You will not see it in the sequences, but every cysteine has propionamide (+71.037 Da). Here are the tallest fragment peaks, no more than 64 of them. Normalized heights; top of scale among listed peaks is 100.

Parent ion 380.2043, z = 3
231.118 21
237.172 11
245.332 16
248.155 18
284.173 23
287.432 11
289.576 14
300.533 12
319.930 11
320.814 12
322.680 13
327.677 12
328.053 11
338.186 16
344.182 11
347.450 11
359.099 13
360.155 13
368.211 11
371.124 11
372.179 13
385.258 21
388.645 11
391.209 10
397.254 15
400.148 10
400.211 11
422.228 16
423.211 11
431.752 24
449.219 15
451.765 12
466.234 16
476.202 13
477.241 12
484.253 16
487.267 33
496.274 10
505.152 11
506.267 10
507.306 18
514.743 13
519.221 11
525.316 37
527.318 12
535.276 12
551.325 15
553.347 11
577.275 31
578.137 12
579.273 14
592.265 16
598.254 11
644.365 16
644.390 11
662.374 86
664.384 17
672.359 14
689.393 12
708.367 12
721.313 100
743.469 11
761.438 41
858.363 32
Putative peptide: FETVHQIHK
Match probability: 99%
PTMs: none; Precursor mass error: -1.8 ppm; Intensity explained: 29%; Protein's organism: Homo sapiens; Neutral mass: 1137.591 Da; Order not shown by the fragments: H8-K9
Fragment ions:
231.118 21 unknown
237.172 11 unknown
245.332 16 unknown
248.155 18 unknown
284.173 23 y2
287.432 11 unknown
289.576 14 unknown
300.533 12 unknown
319.930 11 unknown
320.814 12 unknown
322.680 13 unknown
327.677 12 unknown
328.053 11 unknown
338.186 16 TVH internal
344.182 11 unknown
347.450 11 unknown
359.099 13 unknown
360.155 13 b3-H2O
368.211 11 unknown
371.124 11 unknown
372.179 13 unknown
385.258 21 unknown
388.645 11 unknown
391.209 10 unknown
397.254 15 y3
400.148 10 unknown
400.211 11 unknown
422.228 16 unknown
423.211 11 unknown
431.752 24 y7²⁺
449.219 15 unknown
451.765 12 unknown
466.234 16 unknown
476.202 13 unknown
477.241 12 b4
484.253 16 unknown
487.267 33 y8-H2O²⁺
496.274 10 y8²⁺
505.152 11 unknown
506.267 10 unknown
507.306 18 y4-H2O
514.743 13 unknown
519.221 11 unknown
525.316 37 y4
527.318 12 unknown
535.276 12 unknown
551.325 15 unknown
553.347 11 unknown
577.275 31 unknown
578.137 12 unknown
579.273 14 unknown
592.265 16 unknown
598.254 11 unknown
644.365 16 unknown
644.390 11 unknown
662.374 86 y5
664.384 17 unknown
672.359 14 unknown
689.393 12 unknown
708.367 12 unknown
721.313 100 unknown
743.469 11 unknown
761.438 41 y6
858.363 32 unknown

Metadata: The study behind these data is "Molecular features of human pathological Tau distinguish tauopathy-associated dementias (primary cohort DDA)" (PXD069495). The sample was obtained from Homo sapiens. Sample details: material: cerebral cortex; clinical group: chronic traumatic encephalopathy; extract: sarkosyl-insoluble fraction. The proteins had been digested by trypsin. Tandem mass spectra were obtained on timsTOF Pro.